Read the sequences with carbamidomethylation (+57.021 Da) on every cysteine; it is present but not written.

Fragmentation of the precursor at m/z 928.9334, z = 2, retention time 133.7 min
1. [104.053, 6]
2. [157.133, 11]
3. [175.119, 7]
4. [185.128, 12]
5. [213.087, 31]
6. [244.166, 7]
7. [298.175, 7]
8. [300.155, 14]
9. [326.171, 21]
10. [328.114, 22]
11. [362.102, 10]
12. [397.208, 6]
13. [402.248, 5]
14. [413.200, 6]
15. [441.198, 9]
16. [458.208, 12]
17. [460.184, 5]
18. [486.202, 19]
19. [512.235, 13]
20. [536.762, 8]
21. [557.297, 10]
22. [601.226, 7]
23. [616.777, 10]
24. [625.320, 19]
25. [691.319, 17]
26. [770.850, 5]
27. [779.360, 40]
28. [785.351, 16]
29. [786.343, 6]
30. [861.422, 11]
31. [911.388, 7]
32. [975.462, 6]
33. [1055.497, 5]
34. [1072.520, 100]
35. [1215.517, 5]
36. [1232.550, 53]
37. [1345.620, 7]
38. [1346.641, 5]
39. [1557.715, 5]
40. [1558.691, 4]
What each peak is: y1 +R = 175.119; y3 +NL = 402.248; y5 +CE = 691.319; y7 +GI = 861.422; y8 +N = 975.462; y9 +P = 1072.520; y9++ = 536.762; y10 +C = 1232.550; y10++ = 616.777; y13 +PDI = 1557.715; y13++ = 779.360; b2 +AL = 185.128; b3 +D = 300.155; b4 +P = 397.208; b5 +D = 512.235; b6 +I = 625.320; b7 +C = 785.351; y9-NH3 = 1055.497; y10-NH3 = 1215.517; y13-NH3++ = 770.850; a2 = 157.133; int(DP) = 213.087; int(LDP) = 326.171; int(DPD) = 328.114; int(LDPD) = 441.198; int(GICE) = 460.184; int(PDIC) = 486.202
Best hit: ALDPDICPNGICENLR
Certainty: firm
Other candidates: none found
Calculated monoisotopic mass: 1855.8557 Da
Intensity explained: 83%
Cleavages seen: 11 of 15
Protein: Fibrillin-1 (FBN1, P35555)
Residues the ladder does not order: A1-L2, G10-I11, C12-E13, N14-L15

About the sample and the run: The sample is from Homo sapiens. For these spectra the fragmentation method was HCD.